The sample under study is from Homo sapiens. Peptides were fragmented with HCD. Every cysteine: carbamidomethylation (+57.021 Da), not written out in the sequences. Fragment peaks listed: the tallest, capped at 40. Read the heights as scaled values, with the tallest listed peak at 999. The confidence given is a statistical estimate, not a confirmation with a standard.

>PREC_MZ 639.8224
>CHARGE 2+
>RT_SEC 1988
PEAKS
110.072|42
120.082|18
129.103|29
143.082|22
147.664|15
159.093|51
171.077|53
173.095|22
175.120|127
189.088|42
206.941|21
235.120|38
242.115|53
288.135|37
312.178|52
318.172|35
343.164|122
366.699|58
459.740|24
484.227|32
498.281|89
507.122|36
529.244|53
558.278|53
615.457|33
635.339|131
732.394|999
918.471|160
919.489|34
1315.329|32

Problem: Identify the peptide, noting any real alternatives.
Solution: TSATWPHSVHR
Conf.: confident

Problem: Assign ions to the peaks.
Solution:
- y6, 732.394
- y7, 918.471
- y5, 635.339
- y1, 175.120
- b4-18, 343.164
- y4, 498.281
- y6^2, 366.699
- b3-18, 242.115
- b5-18, 529.244
- internal PHSVH, 558.278
- b2-18, 171.077
- y2, 312.178
- W immonium, 159.093
- b2, 189.088
- H immonium, 110.072
- internal PH, 235.120
- internal TW, 288.135
- y5^2, 318.172
- y7^2, 459.740

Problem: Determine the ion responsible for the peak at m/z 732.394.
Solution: The ion observed at m/z 732.394 is y6. It represents the last 6 residues (PHSVHR), charge 1+.